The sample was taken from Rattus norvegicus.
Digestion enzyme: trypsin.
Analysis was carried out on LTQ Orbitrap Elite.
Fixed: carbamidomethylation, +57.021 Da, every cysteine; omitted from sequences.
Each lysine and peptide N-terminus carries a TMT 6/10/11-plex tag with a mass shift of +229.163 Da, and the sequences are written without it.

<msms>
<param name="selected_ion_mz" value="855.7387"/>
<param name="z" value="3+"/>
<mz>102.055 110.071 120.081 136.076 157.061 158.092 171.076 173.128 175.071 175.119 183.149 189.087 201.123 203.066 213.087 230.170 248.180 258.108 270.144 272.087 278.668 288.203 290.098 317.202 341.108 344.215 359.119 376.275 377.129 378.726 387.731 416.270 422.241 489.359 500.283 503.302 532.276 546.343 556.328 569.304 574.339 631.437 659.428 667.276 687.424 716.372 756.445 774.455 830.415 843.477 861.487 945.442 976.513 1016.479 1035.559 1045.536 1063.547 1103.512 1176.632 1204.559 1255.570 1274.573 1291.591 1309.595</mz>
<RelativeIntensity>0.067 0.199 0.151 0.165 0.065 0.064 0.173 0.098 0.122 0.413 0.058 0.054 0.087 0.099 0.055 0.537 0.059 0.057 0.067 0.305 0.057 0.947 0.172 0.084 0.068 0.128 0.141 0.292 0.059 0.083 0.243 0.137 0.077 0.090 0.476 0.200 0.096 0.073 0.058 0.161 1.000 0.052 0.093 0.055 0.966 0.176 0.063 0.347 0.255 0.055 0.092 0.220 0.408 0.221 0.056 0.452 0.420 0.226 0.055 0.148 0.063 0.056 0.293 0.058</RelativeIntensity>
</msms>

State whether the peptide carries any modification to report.
Modified: yes (phosphorylation on S18).

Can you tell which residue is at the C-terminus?
Arginine, i.e. R.

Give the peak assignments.
120.081 (immonium F) | 157.061 (internal-SS-H2O) | 158.092 (y1-NH3) | 171.076 (internal-ST-H2O) | 173.128 (internal-IS-CO) | 175.071 (internal-SS) | 175.119 (y1) | 189.087 (internal-ST) | 201.123 (internal-IS) | 203.066 (internal-SD) | 213.087 (internal-PD) | 230.170 (intact tag) | 272.087 (internal-SSD-H2O) | 288.203 (y2) | 290.098 (internal-SSD) | 317.202 (b1) | 377.129 (internal-SSDS) | 416.270 (b2) | 500.283 (y4) | 503.302 (b3) | 546.343 (a4) | 556.328 (b4-H2O) | 569.304 (y5-H3PO4) | 574.339 (b4) | 659.428 (a5) | 667.276 (y5) | 687.424 (b5) | 716.372 (y6-H3PO4) | 756.445 (b6-H2O) | 774.455 (b6) | 830.415 (y7-H3PO4) | 843.477 (b7-H2O) | 861.487 (b7) | 945.442 (y8-H3PO4) | 976.513 (b8) | 1016.479 (y9-H3PO4) | 1045.536 (b9-H2O) | 1063.547 (b9) | 1103.512 (y10-H3PO4) | 1176.632 (b10) | 1204.559 (y11-H3PO4) | 1291.591 (y12-H3PO4)

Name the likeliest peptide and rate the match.
SVSAISSDSISTSADNFS[Phospho]PDLR (0.99)

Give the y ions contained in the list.
y1, y2, y4 and y5.

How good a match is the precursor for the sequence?
The m/z calculates to 855.7355, so the error is +3.8 ppm.

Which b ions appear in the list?
b1, b2, b3, b4, b5, b6, b7, b8, b9 and b10.

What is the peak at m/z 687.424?
You are looking at b5 at m/z 687.424, which corresponds to the first 5 residues (SVSAI), charge 1+.